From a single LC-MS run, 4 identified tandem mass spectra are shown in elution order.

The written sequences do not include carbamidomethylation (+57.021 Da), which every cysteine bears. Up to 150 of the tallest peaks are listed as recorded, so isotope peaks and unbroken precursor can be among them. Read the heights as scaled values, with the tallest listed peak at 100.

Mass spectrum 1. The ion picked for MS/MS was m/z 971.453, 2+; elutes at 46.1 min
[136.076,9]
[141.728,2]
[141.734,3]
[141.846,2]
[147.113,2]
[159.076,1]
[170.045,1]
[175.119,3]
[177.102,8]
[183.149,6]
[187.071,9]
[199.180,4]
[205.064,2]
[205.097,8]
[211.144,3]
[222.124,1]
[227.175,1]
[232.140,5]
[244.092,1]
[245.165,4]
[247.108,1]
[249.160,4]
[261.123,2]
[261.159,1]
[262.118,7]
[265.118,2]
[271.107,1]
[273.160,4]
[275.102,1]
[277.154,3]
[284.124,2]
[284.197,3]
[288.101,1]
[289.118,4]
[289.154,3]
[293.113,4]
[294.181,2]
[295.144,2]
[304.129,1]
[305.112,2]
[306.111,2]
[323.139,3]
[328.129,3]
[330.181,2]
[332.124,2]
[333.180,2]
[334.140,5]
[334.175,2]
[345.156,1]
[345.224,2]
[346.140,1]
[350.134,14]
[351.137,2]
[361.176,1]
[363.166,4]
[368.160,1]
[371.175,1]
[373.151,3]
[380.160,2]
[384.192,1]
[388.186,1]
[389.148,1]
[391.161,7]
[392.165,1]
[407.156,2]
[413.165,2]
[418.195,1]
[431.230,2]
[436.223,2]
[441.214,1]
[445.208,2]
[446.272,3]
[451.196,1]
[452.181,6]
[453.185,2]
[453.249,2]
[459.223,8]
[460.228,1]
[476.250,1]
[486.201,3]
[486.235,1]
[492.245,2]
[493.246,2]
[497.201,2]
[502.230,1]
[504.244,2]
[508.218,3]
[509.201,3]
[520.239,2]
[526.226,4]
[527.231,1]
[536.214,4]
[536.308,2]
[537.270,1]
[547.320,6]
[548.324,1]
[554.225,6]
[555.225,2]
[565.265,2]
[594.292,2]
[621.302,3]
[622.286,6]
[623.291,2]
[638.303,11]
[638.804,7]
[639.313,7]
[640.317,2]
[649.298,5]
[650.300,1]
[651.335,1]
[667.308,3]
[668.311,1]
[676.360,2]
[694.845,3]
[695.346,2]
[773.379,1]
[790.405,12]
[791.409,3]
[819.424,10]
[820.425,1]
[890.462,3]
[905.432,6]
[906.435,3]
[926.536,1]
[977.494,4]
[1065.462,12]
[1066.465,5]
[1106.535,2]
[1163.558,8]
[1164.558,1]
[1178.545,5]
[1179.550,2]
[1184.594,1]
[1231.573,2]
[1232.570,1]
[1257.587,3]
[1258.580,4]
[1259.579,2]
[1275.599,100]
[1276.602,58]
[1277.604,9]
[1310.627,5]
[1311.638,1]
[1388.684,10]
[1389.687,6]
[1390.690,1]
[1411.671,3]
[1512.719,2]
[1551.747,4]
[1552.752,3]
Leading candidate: GFGEYLPLCDNETTLGR (firm)
Modified residues: only the fixed ones; Elemental formula: C84H128N22O29S; Calculated mass: 1940.8938 Da; Matched intensity: 70%; Cleavages seen: 15 of 16; Taxon: Aliivibrio salmonicida
Marked peaks: 175.119 is y1, 232.140 is y2, 345.224 is y3, 446.272 is y4, 547.320 is y5, 676.360 is y6, 790.405 is y7, 905.432 is y8, 1065.462 is y9, 1178.545 is y10, 1275.599 is y11, 638.303 is y11(2+), 1388.684 is y12, 694.845 is y12(2+), 1551.747 is y13, 205.097 is b2, 262.118 is b3, 391.161 is b4, 554.225 is b5, 667.308 is b6, 773.379 is y7-NH3, 1257.587 is y11-H2O, 1258.580 is y11-NH3, 373.151 is b4-H2O, 536.214 is b5-H2O, 649.298 is b6-H2O, 177.102 is a2, 363.166 is a4, 526.226 is a5, 639.313 is a6, 159.076 is internal-GE-CO, 183.149 is internal-LP-CO, 187.071 is internal-GE, 211.144 is internal-LP, 244.092 is internal-NE, 249.160 is internal-YL-CO, 265.118 is internal-EY-CO, 275.102 is internal-EY-H2O, 277.154 is internal-YL, 293.113 is internal-EY, 332.124 is internal-GEY-H2O, 334.140 is internal-FGE, 350.134 is internal-GEY, 371.175 is internal-PLC, 389.148 is internal-LCD, 486.201 is internal-PLCD, 497.201 is internal-FGEY, 136.076 is imm(Y), 351.137 is internal-GEY 13C, 392.165 is b4 13C, 527.231 is a5 13C, 548.324 is y5 13C, 555.225 is b5 13C, 638.804 is y11(2+) 13C, 640.317 is a6 13C, 650.300 is b6-H2O 13C, 668.311 is b6 13C, 695.346 is y12(2+) 13C, 791.409 is y7 13C, 906.435 is y8 13C, 1066.465 is y9 13C, 1179.550 is y10 13C, 1259.579 is y11-NH3 13C, 1276.602 is y11 13C, 1277.604 is y11 13C2, 1389.687 is y12 13C, 1390.690 is y12 13C2, 1552.752 is y13 13C
Apparently also in the isolation window: IIGM(+15.99)TTFGESAPADELFK (2+, m/z 971.98): 147.113 is y1, 227.175 is b2, 284.197 is b3, 294.181 is y2, 431.230 is b4, 536.308 is y4, 651.335 is y5, 819.424 is y7, 890.462 is y8, 977.494 is y9, 1106.535 is y10, 1163.558 is y11, 1310.627 is y12, 1411.671 is y13, 1512.719 is y14

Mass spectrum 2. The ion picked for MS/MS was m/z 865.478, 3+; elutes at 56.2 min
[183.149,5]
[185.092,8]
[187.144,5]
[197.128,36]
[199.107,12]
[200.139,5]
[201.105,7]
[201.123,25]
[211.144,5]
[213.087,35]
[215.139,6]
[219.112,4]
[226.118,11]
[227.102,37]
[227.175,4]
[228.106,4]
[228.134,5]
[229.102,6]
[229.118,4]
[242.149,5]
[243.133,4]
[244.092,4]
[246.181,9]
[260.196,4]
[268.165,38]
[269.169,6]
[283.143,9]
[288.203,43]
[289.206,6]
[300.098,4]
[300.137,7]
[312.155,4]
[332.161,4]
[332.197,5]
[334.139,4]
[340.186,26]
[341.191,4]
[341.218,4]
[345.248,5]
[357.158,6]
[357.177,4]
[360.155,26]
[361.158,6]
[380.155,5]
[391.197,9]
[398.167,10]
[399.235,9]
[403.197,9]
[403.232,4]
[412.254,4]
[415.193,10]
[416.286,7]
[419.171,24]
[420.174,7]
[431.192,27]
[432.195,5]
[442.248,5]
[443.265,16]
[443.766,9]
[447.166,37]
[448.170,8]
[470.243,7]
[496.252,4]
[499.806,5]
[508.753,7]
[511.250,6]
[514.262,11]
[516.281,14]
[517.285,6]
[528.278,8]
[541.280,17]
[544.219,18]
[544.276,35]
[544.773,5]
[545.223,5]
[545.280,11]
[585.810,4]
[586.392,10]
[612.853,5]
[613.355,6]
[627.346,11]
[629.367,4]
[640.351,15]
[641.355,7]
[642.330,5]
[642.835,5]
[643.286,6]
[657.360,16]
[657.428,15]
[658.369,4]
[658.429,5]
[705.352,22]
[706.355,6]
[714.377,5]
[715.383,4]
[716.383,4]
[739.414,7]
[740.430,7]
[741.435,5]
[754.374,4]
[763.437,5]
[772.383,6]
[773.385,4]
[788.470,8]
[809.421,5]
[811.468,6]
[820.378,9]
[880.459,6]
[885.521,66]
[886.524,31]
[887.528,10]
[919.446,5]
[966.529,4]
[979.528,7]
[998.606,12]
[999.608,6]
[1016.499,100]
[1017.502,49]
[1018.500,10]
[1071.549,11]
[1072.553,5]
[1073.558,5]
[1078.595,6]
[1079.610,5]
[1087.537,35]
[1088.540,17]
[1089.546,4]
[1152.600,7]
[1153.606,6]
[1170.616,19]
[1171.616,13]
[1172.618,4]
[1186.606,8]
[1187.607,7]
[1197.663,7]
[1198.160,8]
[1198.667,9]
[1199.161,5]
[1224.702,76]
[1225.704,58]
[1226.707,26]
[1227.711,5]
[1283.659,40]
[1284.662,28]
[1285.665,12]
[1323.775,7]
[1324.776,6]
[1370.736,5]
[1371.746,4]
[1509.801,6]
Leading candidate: VTPDFALIDGNKVPELPMAGLAVVK (good)
Modified residues: none; Elemental formula: C119H196N28O34S; Calculated mass: 2593.4189 Da; Matched intensity: 39%; Cleavages seen: 11 of 24; Taxon: Aliivibrio salmonicida
Marked peaks: 246.181 is y2, 345.248 is y3, 416.286 is y4, 586.392 is y6, 657.428 is y7, 788.470 is y8, 885.521 is y9, 443.265 is y9(2+), 998.606 is y10, 499.806 is y10(2+), 1224.702 is y12, 612.853 is y12(2+), 1323.775 is y13, 1197.663 is y23(2+), 201.123 is b2, 1370.736 is b13, 242.149 is internal-AGL, 300.137 is internal-PMA, 332.197 is internal-FAL, 334.139 is internal-DFA, 340.186 is internal-PEL, 341.218 is internal-GLAV, 357.158 is internal-PMAG, 360.155 is internal-PDF, 399.235 is internal-GNKV, 415.193 is internal-DGNK, 431.192 is internal-PDFA, 470.243 is internal-PMAGL, 541.280 is internal-PMAGLA, 544.276 is internal-PDFAL, 657.360 is internal-PDFALI, 341.191 is internal-PEL 13C, 361.158 is internal-PDF 13C, 432.195 is internal-PDFA 13C, 443.766 is y9(2+) 13C, 545.280 is internal-PDFAL 13C, 613.355 is y12(2+) 13C, 658.369 is internal-PDFALI 13C, 658.429 is y7 13C, 886.524 is y9 13C, 887.528 is y9 13C2, 999.608 is y10 13C, 1198.160 is y23(2+) 13C, 1198.667 is y23(2+) 13C2, 1199.161 is y23(2+) 13C3, 1225.704 is y12 13C, 1226.707 is y12 13C2, 1227.711 is y12 13C3, 1324.776 is y13 13C, 1371.746 is b13 13C

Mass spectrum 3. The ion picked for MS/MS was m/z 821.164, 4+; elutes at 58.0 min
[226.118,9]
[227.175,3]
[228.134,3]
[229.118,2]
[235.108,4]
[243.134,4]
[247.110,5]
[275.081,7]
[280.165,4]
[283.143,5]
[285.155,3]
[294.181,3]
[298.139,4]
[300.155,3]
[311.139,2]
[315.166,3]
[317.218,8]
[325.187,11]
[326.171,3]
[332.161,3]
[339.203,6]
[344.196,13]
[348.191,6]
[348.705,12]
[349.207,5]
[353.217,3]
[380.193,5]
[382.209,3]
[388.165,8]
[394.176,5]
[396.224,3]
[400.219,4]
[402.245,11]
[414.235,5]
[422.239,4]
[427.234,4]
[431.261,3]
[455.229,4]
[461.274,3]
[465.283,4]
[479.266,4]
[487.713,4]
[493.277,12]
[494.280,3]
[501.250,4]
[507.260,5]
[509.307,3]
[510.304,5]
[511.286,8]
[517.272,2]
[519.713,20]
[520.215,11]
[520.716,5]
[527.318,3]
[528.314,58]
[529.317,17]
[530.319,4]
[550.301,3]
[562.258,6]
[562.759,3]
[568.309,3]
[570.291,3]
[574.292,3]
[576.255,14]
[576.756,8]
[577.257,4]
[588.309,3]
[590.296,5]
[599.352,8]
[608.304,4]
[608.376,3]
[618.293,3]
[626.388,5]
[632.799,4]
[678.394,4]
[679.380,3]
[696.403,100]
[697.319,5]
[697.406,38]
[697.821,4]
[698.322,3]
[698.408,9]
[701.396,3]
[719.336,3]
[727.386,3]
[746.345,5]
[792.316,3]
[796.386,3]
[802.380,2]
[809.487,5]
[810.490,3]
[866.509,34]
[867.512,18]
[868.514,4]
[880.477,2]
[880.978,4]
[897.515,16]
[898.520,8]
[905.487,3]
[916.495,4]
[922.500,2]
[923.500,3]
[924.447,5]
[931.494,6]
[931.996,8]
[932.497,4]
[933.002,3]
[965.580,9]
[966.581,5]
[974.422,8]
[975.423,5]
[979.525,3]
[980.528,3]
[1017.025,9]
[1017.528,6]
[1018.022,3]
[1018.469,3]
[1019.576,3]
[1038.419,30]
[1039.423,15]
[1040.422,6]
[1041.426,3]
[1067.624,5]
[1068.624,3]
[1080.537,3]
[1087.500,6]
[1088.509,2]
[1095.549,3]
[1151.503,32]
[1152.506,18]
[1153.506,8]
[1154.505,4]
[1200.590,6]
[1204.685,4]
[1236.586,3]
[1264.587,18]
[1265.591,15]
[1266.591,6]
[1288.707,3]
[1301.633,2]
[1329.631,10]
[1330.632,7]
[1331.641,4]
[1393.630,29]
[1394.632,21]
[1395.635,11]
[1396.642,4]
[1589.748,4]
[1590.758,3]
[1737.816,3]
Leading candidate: M(+15.99)VEERDFDLIEPVFYTTSQVGIPAPNLGK (firm)
Modified residues: oxidation on M1; Elemental formula: C148H229N35O47S; Calculated mass: 3280.6326 Da; Matched intensity: 73%; Cleavages seen: 14 of 28; Taxon: Aliivibrio salmonicida
Marked peaks: 317.218 is y3, 431.261 is y4, 528.314 is y5, 599.352 is y6, 696.403 is y7, 348.705 is y7(2+), 809.487 is y8, 866.509 is y9, 965.580 is y10, 247.110 is b2, 1038.419 is b8, 519.713 is b8(2+), 1151.503 is b9, 576.255 is b9(2+), 1264.587 is b10, 632.799 is b10(2+), 1393.630 is b11, 697.319 is b11(2+), 1589.748 is b13, 414.235 is y4-NH3, 511.286 is y5-NH3, 679.380 is y7-NH3, 974.422 is b8-CH4SO, 1087.500 is b9-CH4SO, 1200.590 is b10-CH4SO, 1329.631 is b11-CH4SO, 1236.586 is a10, 227.175 is internal-LI, 228.134 is internal-QV, 229.118 is internal-VE, 243.134 is internal-IE, 283.143 is internal-FY-CO, 285.155 is internal-QVG, 311.139 is internal-FY, 315.166 is internal-SQV, 325.187 is internal-PNL, 326.171 is internal-EPV, 339.203 is internal-GIPA, 344.196 is internal-PVF, 380.193 is internal-PAPN, 382.209 is internal-PNLG, 396.224 is internal-APNL, 493.277 is internal-PAPNL, 507.260 is internal-PVFY, 550.301 is internal-PAPNLG, 608.304 is internal-PVFYT, 349.207 is y7(2+) 13C, 494.280 is internal-PAPNL 13C, 520.215 is b8(2+) 13C, 520.716 is b8(2+) 13C2, 529.317 is y5 13C, 530.319 is y5 13C2, 576.756 is b9(2+) 13C, 577.257 is b9(2+) 13C2, 697.406 is y7 13C, 697.821 is b11(2+) 13C, 698.322 is b11(2+) 13C2, 698.408 is y7 13C2, 810.490 is y8 13C, 867.512 is y9 13C, 868.514 is y9 13C2, 966.581 is y10 13C, 975.423 is b8-CH4SO 13C, 1039.423 is b8 13C, 1040.422 is b8 13C2, 1041.426 is b8 13C3, 1088.509 is b9-CH4SO 13C, 1152.506 is b9 13C, 1153.506 is b9 13C2, 1154.505 is b9 13C3, 1265.591 is b10 13C, 1266.591 is b10 13C2, 1330.632 is b11-CH4SO 13C, 1331.641 is b11-CH4SO 13C2, 1394.632 is b11 13C, 1395.635 is b11 13C2, 1396.642 is b11 13C3, 1590.758 is b13 13C
Apparently also in the isolation window: IVTGVGVPQITAISDAAEVANAHGIPVIADGGIR (4+, m/z 821.20): 402.245 is y4, 517.272 is y5, 527.318 is b6, 588.309 is y6, 626.388 is b7, 701.396 is y7, 897.515 is y9, 1067.624 is y11, 1204.685 is y12

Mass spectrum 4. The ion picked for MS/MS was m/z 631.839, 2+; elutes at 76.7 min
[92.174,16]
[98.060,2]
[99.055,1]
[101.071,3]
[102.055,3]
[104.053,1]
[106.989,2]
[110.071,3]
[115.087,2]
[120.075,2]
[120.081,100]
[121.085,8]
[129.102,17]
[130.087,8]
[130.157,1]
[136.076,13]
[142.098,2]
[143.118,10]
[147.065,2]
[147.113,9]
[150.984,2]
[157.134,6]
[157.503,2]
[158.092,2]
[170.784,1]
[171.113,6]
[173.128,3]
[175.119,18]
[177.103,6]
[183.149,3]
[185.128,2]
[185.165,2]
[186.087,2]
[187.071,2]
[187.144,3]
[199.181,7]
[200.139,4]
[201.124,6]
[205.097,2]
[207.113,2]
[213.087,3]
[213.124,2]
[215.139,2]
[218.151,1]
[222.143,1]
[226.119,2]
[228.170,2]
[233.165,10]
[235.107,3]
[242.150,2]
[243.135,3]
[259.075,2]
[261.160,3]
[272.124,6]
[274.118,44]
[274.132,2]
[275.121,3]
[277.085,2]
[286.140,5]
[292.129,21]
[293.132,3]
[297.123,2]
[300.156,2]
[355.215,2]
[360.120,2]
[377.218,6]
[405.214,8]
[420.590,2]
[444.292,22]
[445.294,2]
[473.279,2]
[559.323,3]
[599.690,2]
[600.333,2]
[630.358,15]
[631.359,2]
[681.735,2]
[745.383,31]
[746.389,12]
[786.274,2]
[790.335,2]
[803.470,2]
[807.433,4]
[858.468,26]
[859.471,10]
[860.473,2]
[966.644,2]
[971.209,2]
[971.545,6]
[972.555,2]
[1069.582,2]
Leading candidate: GSFLIDADGLVR (firm)
Modified residues: none; Elemental formula: C56H91N15O18; Calculated mass: 1261.6667 Da; Matched intensity: 64%; Cleavages seen: 6 of 11; Taxon: Aliivibrio salmonicida
Marked peaks: 175.119 is y1, 444.292 is y4, 559.323 is y5, 745.383 is y7, 858.468 is y8, 971.545 is y9, 292.129 is b3, 405.214 is b4, 158.092 is y1-NH3, 274.118 is b3-H2O, 377.218 is a4, 143.118 is internal-GL-CO, 171.113 is internal-GL, 187.071 is internal-DA, 207.113 is internal-SF-CO, 233.165 is internal-FL-CO, 235.107 is internal-SF, 261.160 is internal-FL, 286.140 is internal-DGL, 300.156 is internal-IDA, 120.081 is imm(F), 121.085 is imm(F) 13C, 275.121 is b3-H2O 13C, 293.132 is b3 13C, 445.294 is y4 13C, 746.389 is y7 13C, 859.471 is y8 13C, 860.473 is y8 13C2, 972.555 is y9 13C

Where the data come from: The sample under study is from Aliivibrio salmonicida LFI1238. Cultures in minimal medium with 1% beta-chitin harvested at mid-exponential phase; supernatant, pellet and chitin-bound fractions; BugBuster lysis, TCA precipitation, short SDS-gel cleanup, in-gel trypsin digestion, C18 ZipTip; label-free LC-MS/MS on Q Exactive. Recorded for this sample: strain: LFI1238; medium: minimal medium with 1% beta-chitin as sole carbon source; time: mid-exponential phase. Proteins were digested with trypsin. The peptide ions were fragmented by HCD; the mass spectrometer was Q Exactive.